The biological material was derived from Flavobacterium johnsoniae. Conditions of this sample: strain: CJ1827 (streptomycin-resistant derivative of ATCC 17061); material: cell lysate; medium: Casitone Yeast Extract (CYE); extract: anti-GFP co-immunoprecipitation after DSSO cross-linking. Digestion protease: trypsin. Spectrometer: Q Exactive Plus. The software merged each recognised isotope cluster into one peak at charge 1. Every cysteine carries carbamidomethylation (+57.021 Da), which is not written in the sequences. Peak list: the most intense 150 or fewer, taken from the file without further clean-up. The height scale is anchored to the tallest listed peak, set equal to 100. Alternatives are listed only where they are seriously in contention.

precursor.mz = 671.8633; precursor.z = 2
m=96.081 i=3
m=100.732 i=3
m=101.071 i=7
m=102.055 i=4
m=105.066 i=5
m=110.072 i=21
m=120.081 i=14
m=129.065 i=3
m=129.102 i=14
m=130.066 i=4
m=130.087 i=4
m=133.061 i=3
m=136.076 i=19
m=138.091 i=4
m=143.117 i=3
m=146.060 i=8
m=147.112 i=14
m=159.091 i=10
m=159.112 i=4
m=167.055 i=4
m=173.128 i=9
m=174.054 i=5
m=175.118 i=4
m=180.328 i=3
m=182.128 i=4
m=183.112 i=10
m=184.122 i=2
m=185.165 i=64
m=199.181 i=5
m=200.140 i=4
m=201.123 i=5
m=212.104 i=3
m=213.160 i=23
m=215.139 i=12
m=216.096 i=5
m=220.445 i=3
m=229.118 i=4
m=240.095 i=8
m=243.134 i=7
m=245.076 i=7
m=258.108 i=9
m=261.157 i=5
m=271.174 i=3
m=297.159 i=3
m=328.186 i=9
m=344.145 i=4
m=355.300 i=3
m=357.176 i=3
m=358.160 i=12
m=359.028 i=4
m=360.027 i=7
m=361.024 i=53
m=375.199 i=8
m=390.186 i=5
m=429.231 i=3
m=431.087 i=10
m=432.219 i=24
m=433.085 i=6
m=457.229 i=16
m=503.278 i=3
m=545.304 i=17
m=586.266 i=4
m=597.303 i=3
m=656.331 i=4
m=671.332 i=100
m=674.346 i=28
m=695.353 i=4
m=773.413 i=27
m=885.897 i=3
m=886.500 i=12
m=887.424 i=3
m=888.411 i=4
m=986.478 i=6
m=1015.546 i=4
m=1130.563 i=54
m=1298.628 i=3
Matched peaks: 147.11 (y1); 261.16 (y2); 375.20 (y3); 432.22 (y4); 545.30 (y5); 674.35 (y6); 773.41 (y7); 886.50 (y8); 1015.55 (y9); 1130.56 (y10); 213.16 (b2); 328.19 (b3); 457.23 (b4); 129.10 (y1-H2O); 130.09 (y1-NH3); 656.33 (y6-H2O); 185.17 (a2); 429.23 (a4); 201.12 (VE-CO internal); 215.14 (EL-CO internal); 229.12 (VE internal); 243.13 (EL internal); 245.08 (DE internal); 344.15 (VDE internal); 358.16 (DEL internal); 102.06 (imm. E)
Assignment: LVDELVEIGNNK
Confidence: 0.99
Elemental formula: C58H99N15O21; Monoisotopic mass: 1341.7140 Da; Error: -1.4 ppm; Matched intensity: 48%; Bond coverage: 10 of 11; Precursor neutral mass: 1341.712 Da; Residues whose order the peaks leave open: L1-V2